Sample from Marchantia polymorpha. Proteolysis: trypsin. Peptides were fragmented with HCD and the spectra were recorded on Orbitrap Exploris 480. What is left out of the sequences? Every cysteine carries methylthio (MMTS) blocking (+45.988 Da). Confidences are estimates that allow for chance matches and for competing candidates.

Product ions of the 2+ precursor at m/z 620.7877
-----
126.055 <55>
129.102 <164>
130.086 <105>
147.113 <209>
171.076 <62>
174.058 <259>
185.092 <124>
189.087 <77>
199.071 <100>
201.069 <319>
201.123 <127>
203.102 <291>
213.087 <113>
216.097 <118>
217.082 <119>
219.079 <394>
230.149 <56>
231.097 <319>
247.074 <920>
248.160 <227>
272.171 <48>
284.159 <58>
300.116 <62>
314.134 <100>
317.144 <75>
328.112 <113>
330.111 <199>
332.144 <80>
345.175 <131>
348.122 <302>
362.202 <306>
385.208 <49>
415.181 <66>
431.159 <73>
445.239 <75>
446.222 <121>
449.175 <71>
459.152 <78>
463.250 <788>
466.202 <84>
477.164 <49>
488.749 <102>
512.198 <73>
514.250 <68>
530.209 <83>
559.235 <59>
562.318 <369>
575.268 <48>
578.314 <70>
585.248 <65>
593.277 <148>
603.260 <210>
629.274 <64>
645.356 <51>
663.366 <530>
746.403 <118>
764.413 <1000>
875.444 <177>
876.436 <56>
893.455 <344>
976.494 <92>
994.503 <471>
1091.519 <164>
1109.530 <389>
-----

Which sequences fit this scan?
#1 MDTETTVTNTK [99%]

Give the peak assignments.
[(129.102, "y1-H2O"), (130.086, "y1-NH3"), (147.113, "y1"), (185.092, "TT-H2O internal"), (189.087, "DT-CO internal"), (199.071, "DT-H2O internal"), (201.123, "TV internal"), (203.102, "TT internal"), (213.087, "TE-H2O internal"), (216.097, "TN internal"), (217.082, "DT internal"), (219.079, "a2"), (230.149, "y2-H2O"), (231.097, "TE internal"), (247.074, "b2"), (248.160, "y2"), (314.134, "TET-H2O internal"), (317.144, "TNT internal"), (330.111, "b3-H2O"), (332.144, "TET internal"), (345.175, "y3-NH3"), (348.122, "b3"), (362.202, "y3"), (445.239, "y4-H2O"), (446.222, "y4-NH3"), (459.152, "b4-H2O"), (463.250, "y4"), (477.164, "b4"), (488.749, "y9-H2O++"), (562.318, "y5"), (645.356, "y6-H2O"), (663.366, "y6"), (746.403, "y7-H2O"), (764.413, "y7"), (875.444, "y8-H2O"), (876.436, "y8-NH3"), (893.455, "y8"), (976.494, "y9-H2O"), (994.503, "y9"), (1091.519, "y10-H2O"), (1109.530, "y10")]

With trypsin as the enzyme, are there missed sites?
The peptide contains none.

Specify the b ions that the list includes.
b2, b3 and b4.

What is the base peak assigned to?
The ion at m/z 764.413 is y7, corresponding to the last 7 residues (TTVTNTK), charge 1+.